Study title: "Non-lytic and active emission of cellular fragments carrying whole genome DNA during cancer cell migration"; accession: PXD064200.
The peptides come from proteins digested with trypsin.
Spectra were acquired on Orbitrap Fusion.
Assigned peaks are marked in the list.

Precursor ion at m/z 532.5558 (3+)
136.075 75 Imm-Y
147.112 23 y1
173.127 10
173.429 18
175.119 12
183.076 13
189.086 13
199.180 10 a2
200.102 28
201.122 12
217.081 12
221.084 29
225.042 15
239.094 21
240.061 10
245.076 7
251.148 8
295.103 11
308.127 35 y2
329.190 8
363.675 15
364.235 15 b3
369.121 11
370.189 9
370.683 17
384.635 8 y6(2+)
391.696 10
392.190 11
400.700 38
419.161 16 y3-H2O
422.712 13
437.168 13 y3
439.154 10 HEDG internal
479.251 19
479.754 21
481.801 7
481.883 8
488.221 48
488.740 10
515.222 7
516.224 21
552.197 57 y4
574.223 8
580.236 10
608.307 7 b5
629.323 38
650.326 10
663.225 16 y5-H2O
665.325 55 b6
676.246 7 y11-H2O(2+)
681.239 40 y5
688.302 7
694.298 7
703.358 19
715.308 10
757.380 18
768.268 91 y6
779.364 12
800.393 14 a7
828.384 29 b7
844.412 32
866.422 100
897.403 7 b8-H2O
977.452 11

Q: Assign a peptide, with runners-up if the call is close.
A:
1. IIHEDGYSEDEC(+58.01)K (99%)

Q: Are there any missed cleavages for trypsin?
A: No missed cleavages.

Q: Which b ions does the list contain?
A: b3, b5, b6 and b7.

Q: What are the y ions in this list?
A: y1, y2, y3, y4, y5 and y6.